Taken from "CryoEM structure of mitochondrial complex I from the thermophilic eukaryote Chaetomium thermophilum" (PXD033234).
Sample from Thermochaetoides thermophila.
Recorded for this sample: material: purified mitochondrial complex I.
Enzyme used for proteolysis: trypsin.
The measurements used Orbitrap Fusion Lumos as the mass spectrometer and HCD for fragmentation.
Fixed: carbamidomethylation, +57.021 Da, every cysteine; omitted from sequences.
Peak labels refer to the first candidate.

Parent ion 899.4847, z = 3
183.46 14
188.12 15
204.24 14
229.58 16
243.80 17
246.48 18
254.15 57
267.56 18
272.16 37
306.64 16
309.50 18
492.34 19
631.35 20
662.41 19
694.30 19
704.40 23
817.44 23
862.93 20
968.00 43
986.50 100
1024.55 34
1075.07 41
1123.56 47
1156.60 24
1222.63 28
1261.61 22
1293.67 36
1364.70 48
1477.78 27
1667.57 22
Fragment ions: 986.50 [y9], 1123.56 [y10 +H], 1222.63 [y11 +V], 1293.67 [y12 +A], 1364.70 [y13 +A], 1477.78 [y14 +L], 817.44 [y16^2+ +GV], 968.00 [y19^2+ +SDV], 1024.55 [y20^2+ +L], 1075.07 [y21^2+ +T], 1156.60 [y22^2+ +Y], 272.16 [b3 +ASL], 254.15 [b3-H2O], 631.35 [b6-H2O]
Matches: {"ASLLYTLSDVGVLAAVHPGSGEVVWR": 0.90}
Calculated monoisotopic mass: 2695.4334 Da
Precursor mass error: -0.4 ppm
Source protein: ER membrane protein complex subunit 1 (CTHT_0014680, G0S1S9)
Location: 606-631
Residues whose order the peaks leave open: A1-L3, S8-V10, G11-V12, P18-R26